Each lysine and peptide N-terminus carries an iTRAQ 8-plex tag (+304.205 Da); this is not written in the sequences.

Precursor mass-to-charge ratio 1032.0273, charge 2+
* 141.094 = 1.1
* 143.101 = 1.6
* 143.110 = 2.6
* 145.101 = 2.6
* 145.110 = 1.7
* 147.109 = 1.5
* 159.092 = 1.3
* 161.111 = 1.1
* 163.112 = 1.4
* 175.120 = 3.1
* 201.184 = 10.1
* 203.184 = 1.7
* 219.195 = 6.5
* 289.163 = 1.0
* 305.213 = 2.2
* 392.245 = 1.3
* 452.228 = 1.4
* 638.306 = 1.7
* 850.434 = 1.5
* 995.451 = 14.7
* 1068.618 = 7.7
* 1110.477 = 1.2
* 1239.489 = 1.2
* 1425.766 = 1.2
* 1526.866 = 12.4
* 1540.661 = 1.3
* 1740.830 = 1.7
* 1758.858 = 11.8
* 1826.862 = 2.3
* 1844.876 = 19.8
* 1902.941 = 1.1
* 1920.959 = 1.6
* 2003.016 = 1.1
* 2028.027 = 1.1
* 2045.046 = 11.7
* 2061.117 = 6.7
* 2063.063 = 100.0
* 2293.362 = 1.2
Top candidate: SKEDGGGWWYNR
Confidence: strong, 90%
PTMs: only the fixed ones; Bonds covered: 7 of 11; From protein: Fibrinogen beta chain (FGB, P02675); Residues: 425-436; Neutral mass: 2062.040 Da; Peptide ends: one end was not made by the enzyme
Labelled peaks:
159.092 immonium W
175.120 y1
289.163 y2
305.213 intact tag
392.245 b1
452.228 y3
638.306 y4
995.451 y8
1068.618 b4
1110.477 y9
1425.766 b8
2063.063 parent

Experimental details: The sample material stems from Homo sapiens. The sample: material: wound scraping; clinical group: neuropathic diabetic foot ulcer. Digestion enzyme: trypsin. The experiment used Q Exactive as its mass spectrometer. Charge deconvolution was applied to those fragments whose charge was readable.